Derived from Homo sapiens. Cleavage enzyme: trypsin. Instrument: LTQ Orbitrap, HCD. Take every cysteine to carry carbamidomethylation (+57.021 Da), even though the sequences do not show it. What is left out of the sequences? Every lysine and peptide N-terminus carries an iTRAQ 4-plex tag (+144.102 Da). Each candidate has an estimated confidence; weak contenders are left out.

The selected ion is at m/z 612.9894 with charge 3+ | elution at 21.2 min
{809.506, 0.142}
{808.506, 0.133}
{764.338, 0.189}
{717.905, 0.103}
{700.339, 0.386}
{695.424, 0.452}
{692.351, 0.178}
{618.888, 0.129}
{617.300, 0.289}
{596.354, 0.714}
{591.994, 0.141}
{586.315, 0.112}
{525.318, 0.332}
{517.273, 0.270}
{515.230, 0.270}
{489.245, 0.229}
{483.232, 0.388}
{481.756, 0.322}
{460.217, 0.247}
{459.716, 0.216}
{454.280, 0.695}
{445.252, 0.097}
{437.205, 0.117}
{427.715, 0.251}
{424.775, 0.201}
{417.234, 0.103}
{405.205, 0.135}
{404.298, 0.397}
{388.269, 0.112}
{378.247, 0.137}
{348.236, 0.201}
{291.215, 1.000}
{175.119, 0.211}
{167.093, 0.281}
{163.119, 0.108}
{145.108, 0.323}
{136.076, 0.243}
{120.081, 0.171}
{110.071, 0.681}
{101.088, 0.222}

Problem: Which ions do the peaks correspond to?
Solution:
ion	m/z
y1 +K	291.215
y2 +Y	454.280
y3 +A	525.318
y4 +A	596.354
y5 +V	695.424
y6 +L	808.506
b3 +TNE	489.245
b4 +Q	617.300
b5 +M[+15.9949]	764.338
b7 2+ +HQ	515.230
b11 2+	692.351
b5-CH4SO	700.339
imm. H	110.071
imm. Y	136.076
cleaved tag	145.108

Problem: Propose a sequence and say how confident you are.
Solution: TNEQM[+15.9949]HQLVAAYK
Reliability: 0.99